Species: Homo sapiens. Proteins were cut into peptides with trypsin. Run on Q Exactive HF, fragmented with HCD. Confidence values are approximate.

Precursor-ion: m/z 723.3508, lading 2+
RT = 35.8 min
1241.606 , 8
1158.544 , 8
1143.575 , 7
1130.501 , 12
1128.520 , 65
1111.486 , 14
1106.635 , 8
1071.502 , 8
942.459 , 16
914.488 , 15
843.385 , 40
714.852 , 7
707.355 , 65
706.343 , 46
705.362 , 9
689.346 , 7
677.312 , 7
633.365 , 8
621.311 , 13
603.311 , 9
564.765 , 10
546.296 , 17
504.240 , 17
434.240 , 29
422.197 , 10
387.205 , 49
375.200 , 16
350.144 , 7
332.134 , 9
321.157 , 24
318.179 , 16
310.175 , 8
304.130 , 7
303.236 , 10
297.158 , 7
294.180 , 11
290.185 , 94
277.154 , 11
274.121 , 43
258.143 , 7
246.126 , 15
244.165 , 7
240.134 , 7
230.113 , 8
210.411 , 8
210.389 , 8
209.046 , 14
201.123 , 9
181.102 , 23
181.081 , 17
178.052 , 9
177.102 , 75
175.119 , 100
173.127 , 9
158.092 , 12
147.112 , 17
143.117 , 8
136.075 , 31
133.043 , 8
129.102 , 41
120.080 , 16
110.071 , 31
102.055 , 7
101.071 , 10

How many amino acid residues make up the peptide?
12 amino acid residues.

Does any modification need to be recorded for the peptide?
Yes - carbamidomethylation on the N-terminus and carbamidomethylation on C7.

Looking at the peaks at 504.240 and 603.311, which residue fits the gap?
It works out to 99.071, which fits valine (V) (residue mass 99.068).

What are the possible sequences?
- (+57.02)-FLGEVHC(+57.02)GTNVR: 85%

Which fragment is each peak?
102.055 [imm E], 110.071 [imm H], 120.080 [imm F], 133.043 [imm C(cam)], 158.092 [y1-NH3], 175.119 [y1], 177.102 [a1], 290.185 [a2], 318.179 [b2], 375.200 [b3], 422.197 [y7++], 504.240 [b4], 546.296 [y5], 564.765 [y10++], 603.311 [b5], 621.311 [y11++], 706.343 [y6], 714.852 [precursor-NH3++], 843.385 [y7], 942.459 [y8], 1071.502 [y9], 1111.486 [y10-NH3], 1128.520 [y10], 1241.606 [y11]

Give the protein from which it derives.
Protein-arginine deiminase type-2 (PADI2, Q9Y2J8), residues 641 to 652.

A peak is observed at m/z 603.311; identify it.
The signal at m/z 603.311 corresponds to b5, namely the first 5 residues (FLGEV), charge 1+.

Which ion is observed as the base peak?
Assignment for m/z 175.119: y1, i.e. the last residue (R), charge 1+.

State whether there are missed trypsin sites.
Zero missed sites.